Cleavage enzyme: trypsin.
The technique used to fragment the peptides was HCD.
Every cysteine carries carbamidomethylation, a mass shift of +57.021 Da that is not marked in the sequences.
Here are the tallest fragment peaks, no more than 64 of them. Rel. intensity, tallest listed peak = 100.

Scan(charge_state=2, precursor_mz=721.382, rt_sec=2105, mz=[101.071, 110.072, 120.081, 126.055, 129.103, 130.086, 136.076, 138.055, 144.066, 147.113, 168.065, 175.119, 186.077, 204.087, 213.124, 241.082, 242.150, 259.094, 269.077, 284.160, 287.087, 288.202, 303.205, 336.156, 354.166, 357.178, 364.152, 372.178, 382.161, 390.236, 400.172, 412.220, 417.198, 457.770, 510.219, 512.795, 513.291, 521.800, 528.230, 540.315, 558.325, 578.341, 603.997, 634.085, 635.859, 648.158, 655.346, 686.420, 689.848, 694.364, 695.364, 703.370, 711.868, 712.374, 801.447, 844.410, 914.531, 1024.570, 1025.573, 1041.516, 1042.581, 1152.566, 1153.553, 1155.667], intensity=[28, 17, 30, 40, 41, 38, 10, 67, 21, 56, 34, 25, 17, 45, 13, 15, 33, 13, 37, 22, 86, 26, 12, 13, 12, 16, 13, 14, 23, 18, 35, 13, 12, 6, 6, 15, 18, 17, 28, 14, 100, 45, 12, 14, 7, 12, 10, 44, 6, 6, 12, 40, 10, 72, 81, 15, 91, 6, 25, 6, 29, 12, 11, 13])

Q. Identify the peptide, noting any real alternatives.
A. [+42.0106]-EDLQLDKPASGVK
Reliability: almost certain, 99%

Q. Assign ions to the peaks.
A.
mz,ion
147.11,y1
303.21,y3
390.24,y4
558.33,y6
686.42,y7
801.45,y8
914.53,y9
457.77,y9^2
1042.58,y10
521.80,y10^2
1155.67,y11
578.34,y11^2
635.86,y12^2
287.09,b2
400.17,b3
528.23,b4
129.10,y1-18
130.09,y1-17
540.32,y6-18
1024.57,y10-18
512.80,y10-18^2
513.29,y10-17^2
269.08,b2-18
382.16,b3-18
510.22,b4-18
144.07,a1
259.09,a2
372.18,a3
712.37,parent-18^2
242.15,int LQ
357.18,int DLQ
412.22,int DKPA
101.07,immonium Q

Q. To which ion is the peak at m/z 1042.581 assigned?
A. The peak at m/z 1042.581 is y10: the last 10 residues (QLDKPASGVK), charge 1+.

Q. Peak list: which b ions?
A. b2, b3 and b4.

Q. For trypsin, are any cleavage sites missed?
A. It has none.